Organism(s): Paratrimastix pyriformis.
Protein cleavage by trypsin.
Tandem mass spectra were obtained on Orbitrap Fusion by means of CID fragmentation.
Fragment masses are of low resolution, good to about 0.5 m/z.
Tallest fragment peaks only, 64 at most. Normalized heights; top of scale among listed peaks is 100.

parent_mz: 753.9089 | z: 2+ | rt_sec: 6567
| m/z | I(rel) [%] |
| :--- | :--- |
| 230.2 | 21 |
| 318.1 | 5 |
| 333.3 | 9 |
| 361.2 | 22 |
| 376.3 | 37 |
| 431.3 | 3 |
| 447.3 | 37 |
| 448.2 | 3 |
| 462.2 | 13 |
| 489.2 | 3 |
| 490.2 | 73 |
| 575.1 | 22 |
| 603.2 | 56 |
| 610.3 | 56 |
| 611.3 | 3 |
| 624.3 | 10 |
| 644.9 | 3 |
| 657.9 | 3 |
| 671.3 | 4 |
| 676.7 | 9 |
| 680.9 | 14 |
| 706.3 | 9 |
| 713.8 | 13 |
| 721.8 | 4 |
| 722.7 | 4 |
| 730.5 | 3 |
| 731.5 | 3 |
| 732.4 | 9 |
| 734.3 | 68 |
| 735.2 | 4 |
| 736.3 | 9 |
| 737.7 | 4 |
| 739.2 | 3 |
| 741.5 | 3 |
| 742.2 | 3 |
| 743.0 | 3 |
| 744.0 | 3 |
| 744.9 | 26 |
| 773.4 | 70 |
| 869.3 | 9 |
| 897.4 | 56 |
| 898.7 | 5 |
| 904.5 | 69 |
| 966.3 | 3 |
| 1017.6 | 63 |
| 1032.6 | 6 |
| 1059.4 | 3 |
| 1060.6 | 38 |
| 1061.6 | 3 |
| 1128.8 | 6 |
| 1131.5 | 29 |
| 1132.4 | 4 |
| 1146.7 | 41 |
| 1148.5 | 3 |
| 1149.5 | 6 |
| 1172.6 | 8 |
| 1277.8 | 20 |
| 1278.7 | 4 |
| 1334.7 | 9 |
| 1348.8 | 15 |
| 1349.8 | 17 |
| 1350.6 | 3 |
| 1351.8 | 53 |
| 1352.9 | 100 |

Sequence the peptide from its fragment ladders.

The neutral mass calculated from the precursor m/z 753.9089 and charge 2+ is 1505.803 Da.

Starting from water plus a proton (19.018), the y series reads from the C-terminus:
y1 376.3: +357.3 = K(+229.16)
y2 447.3: +71.0 = A
y3 610.3: +163.0 = Y
y4 773.4: +163.1 = Y
y5 904.5: +131.1 = M
y6 1017.6: +113.1 = L/I
y7 1146.7: +129.1 = E
Step from the last y ion to MH+: 360.1 = M with the terminal +229.16

b ladder, starting at 1.007 for a proton, read from the N-terminus:
b1 361.2: +360.2 = M with the terminal +229.16
b2 490.2: +129.0 = E
b3 603.2: +113.0 = L/I
b4 734.3: +131.1 = M
b5 897.4: +163.1 = Y
b6 1060.6: +163.2 = Y
b7 1131.5: +70.9 = A
Whole peptide (MH+, less water) minus the last b ion: 357.3 = K(+229.16)

The matched peptide is [+229.1629]-MELMYYAK[+229.1629], calculated mass 1505.803 Da. The ladders do not distinguish L from I.

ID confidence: firm
Fragment matches:
| m/z | ion |
|---|---|
| 333.3 | a1 |
| 361.2 | b1 |
| 376.3 | y1 |
| 447.3 | y2 |
| 448.2 | y2+i |
| 462.2 | a2 |
| 490.2 | b2 |
| 603.2 | b3 |
| 610.3 | y3 |
| 611.3 | y3+i |
| 706.3 | a4 |
| 734.3 | b4 |
| 735.2 | b4+i |
| 744.9 | precursor-H2O^2 |
| 773.4 | y4 |
| 897.4 | b5 |
| 904.5 | y5 |
| 1017.6 | y6 |
| 1032.6 | a6 |
| 1060.6 | b6 |
| 1061.6 | b6+i |
| 1131.5 | b7 |
| 1132.4 | b7+i |
| 1146.7 | y7 |